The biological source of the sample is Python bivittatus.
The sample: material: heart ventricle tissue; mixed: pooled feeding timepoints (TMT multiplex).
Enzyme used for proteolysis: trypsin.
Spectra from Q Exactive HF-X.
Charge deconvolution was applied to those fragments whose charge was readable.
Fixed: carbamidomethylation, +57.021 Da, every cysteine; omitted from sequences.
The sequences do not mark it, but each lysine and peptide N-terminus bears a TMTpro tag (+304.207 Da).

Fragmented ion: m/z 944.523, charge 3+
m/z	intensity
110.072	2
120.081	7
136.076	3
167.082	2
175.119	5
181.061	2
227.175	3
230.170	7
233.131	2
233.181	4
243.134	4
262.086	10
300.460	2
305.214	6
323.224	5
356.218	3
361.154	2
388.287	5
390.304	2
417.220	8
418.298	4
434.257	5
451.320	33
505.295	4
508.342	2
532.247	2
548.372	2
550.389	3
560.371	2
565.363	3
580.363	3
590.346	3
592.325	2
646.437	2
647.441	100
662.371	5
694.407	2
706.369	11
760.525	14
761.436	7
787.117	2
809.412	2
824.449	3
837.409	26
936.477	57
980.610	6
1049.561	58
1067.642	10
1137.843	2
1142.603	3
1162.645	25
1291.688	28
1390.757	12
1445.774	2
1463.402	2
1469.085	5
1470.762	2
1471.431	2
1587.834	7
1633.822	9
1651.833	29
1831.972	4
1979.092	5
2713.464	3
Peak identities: y3 647.441, b7 1049.561, b6 936.477, y1 451.320, b12 1651.833, b9 1291.688, b5 837.409, b8 1162.645, y4 760.525, b10 1390.757, b4 706.369, y7 1067.642, internal-NM[Oxidation] 262.086, b12-H2O 1633.822, b12-CH4SO 1587.834, tag ion 305.214, y6 980.610, b1 434.257, internal-LE 243.134, b2 505.295, internal-LLE 356.218, imm(Y) 136.076, y2 550.389, internal-LL 227.175, b3 592.325, internal-VNM[Oxidation] 361.154, a5 809.412
Sequence: EASNMVLLEVNM[Oxidation]ISGYIPVK (confident)
Formula: C114[13C]14H213N25[15N]4O37S2 | Calculated monoisotopic mass: 2830.5470 Da | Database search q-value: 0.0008 | Organism: Python bivittatus | Order taken from the database: N11-M12, G15-Y16